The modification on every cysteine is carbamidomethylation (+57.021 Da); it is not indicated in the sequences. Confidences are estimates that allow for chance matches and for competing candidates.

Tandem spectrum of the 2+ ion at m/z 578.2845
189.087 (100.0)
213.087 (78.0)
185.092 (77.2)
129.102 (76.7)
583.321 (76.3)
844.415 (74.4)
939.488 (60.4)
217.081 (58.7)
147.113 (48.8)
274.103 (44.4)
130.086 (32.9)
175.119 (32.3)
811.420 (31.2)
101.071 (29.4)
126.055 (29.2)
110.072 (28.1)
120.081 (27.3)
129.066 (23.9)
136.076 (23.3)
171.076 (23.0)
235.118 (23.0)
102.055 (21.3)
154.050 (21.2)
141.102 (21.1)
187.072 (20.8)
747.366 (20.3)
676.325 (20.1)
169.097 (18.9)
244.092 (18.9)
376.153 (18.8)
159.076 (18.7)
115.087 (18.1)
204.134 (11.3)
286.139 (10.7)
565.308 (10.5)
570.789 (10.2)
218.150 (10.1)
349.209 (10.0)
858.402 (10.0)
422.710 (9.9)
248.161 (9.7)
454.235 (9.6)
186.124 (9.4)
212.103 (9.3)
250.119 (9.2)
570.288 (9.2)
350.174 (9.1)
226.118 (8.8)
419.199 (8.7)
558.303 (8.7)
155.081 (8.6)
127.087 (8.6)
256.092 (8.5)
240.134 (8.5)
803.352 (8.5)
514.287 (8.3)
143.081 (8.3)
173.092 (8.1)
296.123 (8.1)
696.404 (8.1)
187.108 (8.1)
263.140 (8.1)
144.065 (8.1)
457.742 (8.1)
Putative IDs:
* SEGADLPHTTK (99%)
Calculated mass: 1154.5568 Da | Cleavages seen: 8 of 10 | Source protein: Uncharacterized protein (D9Q98_004762, A0A9D4YXR7) | Protein positions: 566-576 | Organism: Chlorella vulgaris | Observed mass: 1154.554 Da | Residues the ladder does not order: S1-E2, P7-H8
Assigned peaks:
189.087 (100.0) <a2+>
213.087 (78.0) <n/a>
185.092 (77.2) <n/a>
129.102 (76.7) <y1-H2O+>
583.321 (76.3) <y5+>
844.415 (74.4) <n/a>
939.488 (60.4) <y9+>
217.081 (58.7) <b2+>
147.113 (48.8) <y1+>
274.103 (44.4) <b3+>
130.086 (32.9) <y1-NH3+>
175.119 (32.3) <n/a>
811.420 (31.2) <y7+>
101.071 (29.4) <n/a>
126.055 (29.2) <n/a>
110.072 (28.1) <Imm-H>
120.081 (27.3) <n/a>
129.066 (23.9) <n/a>
136.076 (23.3) <n/a>
171.076 (23.0) <n/a>
235.118 (23.0) <n/a>
102.055 (21.3) <Imm-E>
154.050 (21.2) <n/a>
141.102 (21.1) <n/a>
187.072 (20.8) <n/a>
747.366 (20.3) <n/a>
676.325 (20.1) <n/a>
169.097 (18.9) <n/a>
244.092 (18.9) <int. GAD>
376.153 (18.8) <n/a>
159.076 (18.7) <n/a>
115.087 (18.1) <n/a>
204.134 (11.3) <n/a>
286.139 (10.7) <n/a>
565.308 (10.5) <y5-H2O+>
570.789 (10.2) <n/a>
218.150 (10.1) <n/a>
349.209 (10.0) <y3+>
858.402 (10.0) <n/a>
422.710 (9.9) <n/a>
248.161 (9.7) <y2+>
454.235 (9.6) <n/a>
186.124 (9.4) <n/a>
212.103 (9.3) <n/a>
250.119 (9.2) <n/a>
570.288 (9.2) <n/a>
350.174 (9.1) <n/a>
226.118 (8.8) <n/a>
419.199 (8.7) <n/a>
558.303 (8.7) <n/a>
155.081 (8.6) <n/a>
127.087 (8.6) <n/a>
256.092 (8.5) <b3-H2O+>
240.134 (8.5) <n/a>
803.352 (8.5) <n/a>
514.287 (8.3) <n/a>
143.081 (8.3) <n/a>
173.092 (8.1) <n/a>
296.123 (8.1) <n/a>
696.404 (8.1) <y6+>
187.108 (8.1) <n/a>
263.140 (8.1) <n/a>
144.065 (8.1) <n/a>
457.742 (8.1) <n/a>

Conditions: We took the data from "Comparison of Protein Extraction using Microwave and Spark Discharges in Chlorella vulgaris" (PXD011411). The sample originates from Chlorella vulgaris. Pellets bead-homogenised in TRIS/NaCl/TCEP buffer with CHAPS rinse; acetone precipitation, TCEP reduction, iodoacetamide alkylation, trypsin digestion, C18 stage-tip desalting; nano-LC reversed-phase C18 245 min gradient on Q Exactive, DDA Top10 HCD, label-free. The sample: material: whole cells; treatment: spark discharge; extract: pellet; time: directly processed. Peptides were produced with trypsin as the protease. Run on Q Exactive, fragmented with HCD.